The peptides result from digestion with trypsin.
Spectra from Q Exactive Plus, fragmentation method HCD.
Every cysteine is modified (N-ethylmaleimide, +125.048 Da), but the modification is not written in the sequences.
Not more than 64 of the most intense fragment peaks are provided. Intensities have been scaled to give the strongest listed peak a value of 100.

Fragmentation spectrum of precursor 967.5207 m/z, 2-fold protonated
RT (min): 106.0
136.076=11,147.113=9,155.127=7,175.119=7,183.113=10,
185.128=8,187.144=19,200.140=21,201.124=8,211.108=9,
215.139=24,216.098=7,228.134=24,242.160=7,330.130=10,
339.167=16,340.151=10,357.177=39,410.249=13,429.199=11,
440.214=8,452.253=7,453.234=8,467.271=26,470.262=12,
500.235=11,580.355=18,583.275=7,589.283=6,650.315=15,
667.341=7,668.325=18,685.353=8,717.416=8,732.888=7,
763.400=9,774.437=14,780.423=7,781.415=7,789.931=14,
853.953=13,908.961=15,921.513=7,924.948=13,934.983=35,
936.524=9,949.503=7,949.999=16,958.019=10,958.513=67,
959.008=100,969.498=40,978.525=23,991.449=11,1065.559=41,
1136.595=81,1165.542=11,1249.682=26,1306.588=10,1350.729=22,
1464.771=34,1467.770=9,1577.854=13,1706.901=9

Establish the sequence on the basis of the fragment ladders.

The precursor at m/z 967.5207, charge 2+, has a neutral mass of 1933.027 Da.

y series, read from the C-terminus, beginning at water plus a proton (19.018):
y1 155.127: +136.109 = K(+8.01)
y2 242.160: +87.033 = S
y4 410.249: +168.089 = a gap that may be A + P (this step gives no order)
y5 467.271: +57.022 = G
y6 580.355: +113.084 = L/I
y7 717.416: +137.061 = H
y8 774.437: +57.021 = G
y9 921.513: +147.076 = F
y10 978.525: +57.012 = G
y11 1065.559: +87.034 = S
y12 1136.595: +71.036 = A
y13 1249.682: +113.087 = L/I
y14 1350.729: +101.047 = T
y15 1464.771: +114.042 = N
y16 1577.854: +113.083 = L/I
y17 1706.901: +129.047 = E
From the last y ion up to MH+: 227.13 = a gap that may be A + R, or L/I + N, or Q + V (this step gives no order)

b ladder, read from the N-terminal end, beginning with a proton (1.007):
b2 228.134: +227.127 = a gap that may be A + R, or L/I + N, or Q + V (this step gives no order)
b3 357.177: +129.043 = E
b4 470.262: +113.085 = L/I
b6 685.353: +215.091 = a gap that may be N + T, or Q + S (this step gives no order)
b ion 1467.770: +782.417 = a gap, left open

These steps get as far as <227.127>ELNTLASGFGHLG<168.089>SK(+8), leaving the gaps open. Mass does not tell L from I, so L stands for either.

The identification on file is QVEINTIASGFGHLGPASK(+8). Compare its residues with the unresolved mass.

227.127 Da is QV, whose residues add up to 227.127.
168.089 Da is PA, whose residues add up to 168.090.
The whole peptide comes to 1933.015 Da, against 1933.027 measured.

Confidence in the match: 99%
Annotated peaks:
* 155.127 = y1
* 185.128 = internal IA
* 187.144 = internal TI-CO
* 200.140 = a2
* 211.108 = b2-NH3
* 215.139 = internal TI
* 216.098 = internal NT
* 228.134 = b2
* 242.160 = y2
* 339.167 = b3-H2O
* 340.151 = b3-NH3
* 357.177 = b3
* 410.249 = y4
* 452.253 = b4-H2O
* 453.234 = b4-NH3
* 467.271 = y5
* 470.262 = b4
* 580.355 = y6
* 667.341 = b6-H2O
* 668.325 = b6-NH3
* 685.353 = b6
* 717.416 = y7
* 732.888 = y15++
* 774.437 = y8
* 780.423 = b7-H2O
* 781.415 = b7-NH3
* 853.953 = y17++
* 921.513 = y9
* 958.513 = precursor-H2O++
* 959.008 = precursor-NH3++
* 978.525 = y10
* 1065.559 = y11
* 1136.595 = y12
* 1249.682 = y13
* 1350.729 = y14
* 1464.771 = y15
* 1467.770 = b14
* 1577.854 = y16
* 1706.901 = y17